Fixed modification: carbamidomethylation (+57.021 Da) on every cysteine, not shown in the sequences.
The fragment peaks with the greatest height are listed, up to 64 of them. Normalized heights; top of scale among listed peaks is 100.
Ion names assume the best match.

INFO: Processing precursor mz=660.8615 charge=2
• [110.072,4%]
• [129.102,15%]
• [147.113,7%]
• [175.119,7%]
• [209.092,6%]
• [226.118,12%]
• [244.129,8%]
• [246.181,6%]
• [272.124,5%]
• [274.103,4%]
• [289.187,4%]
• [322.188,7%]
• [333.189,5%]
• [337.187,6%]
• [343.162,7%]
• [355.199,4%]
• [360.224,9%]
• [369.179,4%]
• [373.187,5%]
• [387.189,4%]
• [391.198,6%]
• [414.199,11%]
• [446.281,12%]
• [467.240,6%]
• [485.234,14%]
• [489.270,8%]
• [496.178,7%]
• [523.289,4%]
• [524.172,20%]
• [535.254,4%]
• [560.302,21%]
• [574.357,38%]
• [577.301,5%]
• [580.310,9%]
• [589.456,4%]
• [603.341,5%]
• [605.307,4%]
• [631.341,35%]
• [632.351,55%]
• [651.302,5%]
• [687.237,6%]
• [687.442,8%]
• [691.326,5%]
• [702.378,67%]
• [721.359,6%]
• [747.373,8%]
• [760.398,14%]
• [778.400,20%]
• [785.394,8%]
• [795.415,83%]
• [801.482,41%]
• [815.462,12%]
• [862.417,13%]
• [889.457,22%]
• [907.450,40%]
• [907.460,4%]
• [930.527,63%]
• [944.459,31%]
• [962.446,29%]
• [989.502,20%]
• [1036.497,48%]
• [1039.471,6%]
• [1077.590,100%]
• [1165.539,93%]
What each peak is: y1 = 147.113 | y2 = 246.181 | y6 = 574.357 | y7 = 687.442 | y8 = 801.482 | y9 = 930.527 | y10 = 1077.590 | y11^2 = 603.341 | b2 = 244.129 | b3 = 391.198 | b6 = 747.373 | b9 = 962.446 | y1-H2O = 129.102 | b2-H2O = 226.118 | b3-H2O = 373.187 | b9-H2O = 944.459 | internal-ENIG = 414.199
What it could be:
1. DKFENIGASLVK [0.99]
Mods: none; Chemical formula: C59H97N15O19; Monoisotopic mass: 1319.7085 Da; Precursor mass error: -0.1 ppm; Explained intensity: 34%; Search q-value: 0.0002; Source protein: Mitochondrial chaperonin 60 (cpn60C, I2FKQ9); Protein's organism: Chlamydomonas reinhardtii; Neutral mass: 1319.708 Da; Residues the ladder does not order: G7-S9
Likely interfering peptide: KPEPAGPTEEEIAAAEAAAK (3+), giving y3 = 289.187 | b3 = 355.199 | y4 = 360.224 | y5 = 489.270 | b5 = 523.289 | y6 = 560.302 | b6 = 580.310 | y7 = 631.341 | y8 = 702.378 | y9 = 815.462 | b9 = 907.450 | b10 = 1036.497 | b11 = 1165.539

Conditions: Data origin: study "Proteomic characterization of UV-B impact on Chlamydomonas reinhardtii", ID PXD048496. Taxonomy: Chlamydomonas reinhardtii. Recorded for this sample: material: cells, membrane-enriched pellet; treatment: UV-B; time: 16 h; medium: High Salt Medium. Proteins were cut into peptides with trypsin. Spectra from Q Exactive HF.